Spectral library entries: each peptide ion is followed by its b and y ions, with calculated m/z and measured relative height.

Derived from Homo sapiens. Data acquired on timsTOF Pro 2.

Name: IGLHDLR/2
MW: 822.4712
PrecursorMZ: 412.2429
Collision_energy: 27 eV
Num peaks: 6
288.2030 42 y2
403.2299 63 y3
536.2827 30 b5
540.2889 100 y4
653.3729 28 y5
710.3944 11 y6

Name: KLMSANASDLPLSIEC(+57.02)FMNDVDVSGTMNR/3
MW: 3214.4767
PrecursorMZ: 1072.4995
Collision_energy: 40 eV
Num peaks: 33
289.1619 49 y2
373.2268 41 b3
420.2024 43 y3
516.2631 85 b10++
521.2501 55 y4
531.2960 52 b5
564.7896 32 b11++
578.2715 40 y5
664.8476 48 b13++
665.3035 100 y6
716.3760 28 b7
743.3267 47 y13++
764.3719 39 y7
865.9262 22 b16++
879.3989 26 y8
939.4604 10 b17++
978.4673 42 y9
1004.9807 80 b18++
1031.5190 77 b10
1062.0021 27 b19++
1092.9897 35 y19++
1093.4943 40 y10
1149.5317 94 y20++
1207.5372 23 y11
1241.6559 32 b12
1276.0975 11 b23++
1319.6135 30 b24++
1328.6879 26 b13
1338.5776 25 y12
1378.6199 39 y25++
1441.7720 10 b14
1485.6461 25 y13
1645.6768 22 y14

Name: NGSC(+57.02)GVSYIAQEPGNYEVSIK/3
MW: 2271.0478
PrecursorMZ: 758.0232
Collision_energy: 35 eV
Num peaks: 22
259.1037 46 b3
347.2289 69 y3
446.2973 39 y4
476.1558 28 b5
503.7638 100 y9++
575.2242 54 b6
575.3399 53 y5
632.3144 50 y11++
662.2562 37 b7
667.8329 59 y12++
738.4033 59 y6
825.3196 25 b8
852.4462 25 y7
909.4677 10 y8
938.4036 25 b9
1006.5204 62 y9
1007.4830 61 y18++
1009.4407 22 b10
1135.5630 45 y10
1137.4994 21 b11
1263.6216 26 y11
1266.5419 24 b12

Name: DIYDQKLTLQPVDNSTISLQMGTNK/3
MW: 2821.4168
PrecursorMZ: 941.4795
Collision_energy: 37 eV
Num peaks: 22
392.1816 45 b3
419.2249 26 y4
489.2505 25 b8++
545.7926 42 b9++
550.2654 39 y5
609.8219 24 b10++
635.2672 21 b5
678.3239 44 y6
791.4080 26 y7
802.9011 24 y15++
878.4400 10 y8
972.9993 65 b17++
991.5241 11 y9
1092.5718 10 y10
1158.6150 45 y21++
1179.6038 10 y11
1216.1285 22 y22++
1218.6365 100 b10
1231.1176 38 b22++
1293.6467 10 y12
1297.6602 22 y23++
1408.6737 10 y13

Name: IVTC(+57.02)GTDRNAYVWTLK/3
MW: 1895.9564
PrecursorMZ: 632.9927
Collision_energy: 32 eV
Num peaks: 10
260.1969 63 y2
314.2074 90 b3
361.2445 33 y3
547.3239 84 y4
646.3923 84 y5
712.3701 100 y12++
792.3854 57 y13++
842.9092 94 y14++
892.4434 83 y15++
1637.7740 73 b14

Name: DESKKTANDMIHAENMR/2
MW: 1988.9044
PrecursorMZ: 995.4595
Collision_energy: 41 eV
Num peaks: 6
420.2024 38 y3
588.2988 30 b5
620.2820 100 y5
1116.4924 56 y9
1230.5354 37 y10
1402.6202 37 y12

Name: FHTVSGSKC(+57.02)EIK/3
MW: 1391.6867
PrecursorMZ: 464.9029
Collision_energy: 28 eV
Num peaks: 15
243.1290 27 b4++
285.1346 82 b2
339.1862 99 y5++
386.1823 37 b3
389.2395 59 y3
411.2129 45 y7++
454.7289 43 y8++
502.7346 31 b9++
549.2701 30 y4
554.7870 76 y10++
572.2827 52 b5
677.3651 39 y5
821.4186 61 y7
908.4506 100 y8
1108.5667 52 y10

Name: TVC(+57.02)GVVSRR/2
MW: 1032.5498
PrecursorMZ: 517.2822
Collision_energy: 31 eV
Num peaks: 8
418.1755 79 b4
418.2521 61 y3
517.3205 95 y4
616.3123 29 b6
616.3889 41 y5
673.4104 100 y6
833.4410 52 y7
859.4454 37 b8

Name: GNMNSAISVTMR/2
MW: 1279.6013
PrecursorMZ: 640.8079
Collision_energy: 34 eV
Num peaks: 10
407.2071 50 y3
417.1551 51 b4
575.2242 26 b6
593.3076 82 y5
706.3916 100 y6
777.4287 58 y7
864.4608 40 y8
978.5037 31 y9
1106.4969 11 b11
1109.5442 48 y10

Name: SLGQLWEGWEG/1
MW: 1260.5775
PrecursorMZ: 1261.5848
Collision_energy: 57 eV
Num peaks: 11
386.2034 38 b4
391.1612 40 y3
499.2875 24 b5
577.2253 58 y5
685.3668 42 b6
763.3046 100 y6
814.4094 34 b7
871.4308 10 b8
876.3887 11 y7
1057.5101 34 b9
1186.5527 11 b10

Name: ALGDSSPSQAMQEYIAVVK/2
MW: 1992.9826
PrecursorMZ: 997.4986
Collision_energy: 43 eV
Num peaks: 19
416.2867 59 y4
444.2089 15 b5
529.3708 62 y5
531.2409 75 b6
692.4341 38 y6
715.3257 61 b8
821.4767 46 y7
914.4214 32 b10
949.5353 100 y8
1080.5758 31 y9
1151.6129 14 y10
1173.5205 61 b12
1279.6715 14 y11
1302.5631 32 b13
1463.7562 51 y13
1465.6263 14 b14
1550.7883 15 y14
1578.7104 14 b15
1637.8203 46 y15